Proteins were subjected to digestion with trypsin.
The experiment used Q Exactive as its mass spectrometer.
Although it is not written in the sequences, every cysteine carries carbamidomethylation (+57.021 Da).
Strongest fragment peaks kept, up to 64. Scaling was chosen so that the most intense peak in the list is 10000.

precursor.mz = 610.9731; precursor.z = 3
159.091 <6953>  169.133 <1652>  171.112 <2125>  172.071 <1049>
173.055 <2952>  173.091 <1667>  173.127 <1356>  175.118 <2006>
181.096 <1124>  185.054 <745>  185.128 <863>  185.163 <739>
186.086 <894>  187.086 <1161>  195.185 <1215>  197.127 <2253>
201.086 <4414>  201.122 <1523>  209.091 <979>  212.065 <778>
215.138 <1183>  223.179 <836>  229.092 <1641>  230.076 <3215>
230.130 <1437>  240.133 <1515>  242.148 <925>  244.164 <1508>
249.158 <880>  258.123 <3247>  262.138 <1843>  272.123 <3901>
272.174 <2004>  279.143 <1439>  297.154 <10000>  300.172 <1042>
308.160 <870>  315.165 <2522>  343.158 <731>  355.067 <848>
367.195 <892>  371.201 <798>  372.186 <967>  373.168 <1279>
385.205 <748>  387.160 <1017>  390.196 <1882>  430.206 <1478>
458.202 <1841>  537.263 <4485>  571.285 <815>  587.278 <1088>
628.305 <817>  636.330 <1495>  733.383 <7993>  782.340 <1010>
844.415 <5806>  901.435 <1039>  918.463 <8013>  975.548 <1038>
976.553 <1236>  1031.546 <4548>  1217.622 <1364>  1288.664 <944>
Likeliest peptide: GDGIAEAWLGQPVFQDK (0.75)
Precursor neutral mass: 1829.897 Da
Identified fragments: 159.091 -> imm. W, 169.133 -> int. PV-CO, 171.112 -> int. GI, 173.055 -> b2, 173.091 -> int. AE-CO, 185.128 -> int. IA, 186.086 -> int. GQ, 187.086 -> y3-NH3++, 197.127 -> int. PV, 201.086 -> int. AE, 212.065 -> b3-H2O, 230.076 -> b3, 230.130 -> int. AW-CO, 242.148 -> int. GIA, 258.123 -> int. AW, 262.138 -> y2, 272.123 -> int. AEA, 315.165 -> a4, 343.158 -> b4, 367.195 -> y6++, 372.186 -> y3-H2O, 373.168 -> y3-NH3, 385.205 -> int. IAEA, 390.196 -> y3, 458.202 -> int. AEAW, 537.263 -> y4, 587.278 -> int. PVFQD, 636.330 -> y5, 733.383 -> y6, 782.340 -> b8-H2O, 844.415 -> y7-NH3, 901.435 -> y8-NH3, 918.463 -> y8, 1031.546 -> y9, 1217.622 -> y10, 1288.664 -> y11